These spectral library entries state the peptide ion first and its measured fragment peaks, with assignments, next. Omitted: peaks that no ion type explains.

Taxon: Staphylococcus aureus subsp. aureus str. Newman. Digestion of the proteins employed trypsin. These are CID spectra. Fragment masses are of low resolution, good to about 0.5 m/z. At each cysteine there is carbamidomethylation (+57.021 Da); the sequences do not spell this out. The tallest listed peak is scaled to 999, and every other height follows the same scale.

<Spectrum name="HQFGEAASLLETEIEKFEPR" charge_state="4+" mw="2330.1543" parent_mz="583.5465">
<mz_values>518.8 527.7 574.7 595.4 599.3 639.4 670.3 696.0 752.7 796.1 810.5 941.6</mz_values>
<intensity_values>95 252 366 114 59 621 96 999 122 200 161 63</intensity_values>
<assignment>"b10-H2O²⁺" "b10²⁺" "y9²⁺" "b16³⁺" "b5" "y10²⁺" "b6" "y11²⁺" "y12²⁺" "y13²⁺" "b8-H2O" "b9"</assignment>
</Spectrum>
Assignment confidence: 0.99